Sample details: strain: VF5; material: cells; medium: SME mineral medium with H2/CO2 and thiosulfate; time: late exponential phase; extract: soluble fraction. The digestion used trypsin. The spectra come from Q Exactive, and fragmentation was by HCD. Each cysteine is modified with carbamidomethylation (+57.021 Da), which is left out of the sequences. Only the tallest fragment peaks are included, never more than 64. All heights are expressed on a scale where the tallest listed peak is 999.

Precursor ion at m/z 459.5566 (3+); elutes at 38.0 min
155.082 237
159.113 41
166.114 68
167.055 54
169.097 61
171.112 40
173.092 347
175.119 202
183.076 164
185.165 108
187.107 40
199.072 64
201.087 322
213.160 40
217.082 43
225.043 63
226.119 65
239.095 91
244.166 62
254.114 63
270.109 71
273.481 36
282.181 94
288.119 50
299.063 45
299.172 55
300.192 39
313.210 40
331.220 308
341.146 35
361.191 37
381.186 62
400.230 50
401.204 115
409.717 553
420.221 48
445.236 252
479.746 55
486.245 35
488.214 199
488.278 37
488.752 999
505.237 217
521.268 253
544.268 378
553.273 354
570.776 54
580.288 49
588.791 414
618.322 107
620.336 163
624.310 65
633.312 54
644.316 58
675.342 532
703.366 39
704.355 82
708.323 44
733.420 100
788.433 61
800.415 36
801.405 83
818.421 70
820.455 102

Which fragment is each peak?
488.752: y9++, 409.717: y7++, 588.791: y11++, 544.268: y10-H2O++, 553.273: y10++, 173.092: a2, 201.087: b2, 331.220: y2, 445.236: y8++, 175.119: y1, 488.214: int(PAFGD), 183.076: b2-H2O, 401.204: y7-NH3++, 801.405: y7-NH3, 270.109: int(AES-H2O), 818.421: y7, 166.114: y2++, 624.310: y12++, 199.072: int(ES-H2O), 254.114: b3-H2O, 169.097: int(AP), 644.316: int(PAFGDR), 479.746: y9-H2O++, 633.312: y5-NH3, 288.119: int(AES), 217.082: int(ES), 313.210: y2-H2O, 703.366: y6-H2O, 361.191: y6++, 800.415: y7-H2O, 486.245: y4-NH3

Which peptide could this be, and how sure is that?
EAAESAPAFGDRR
Probability correct: 99%
Likely co-fragmented peptide: VSLVTGSTR, 2+, precursor 460.26. Ions: 187.107: b2, 300.192: b3, 420.221: y4, 521.268: y5, 620.336: y6, 733.420: y7, 820.455: y8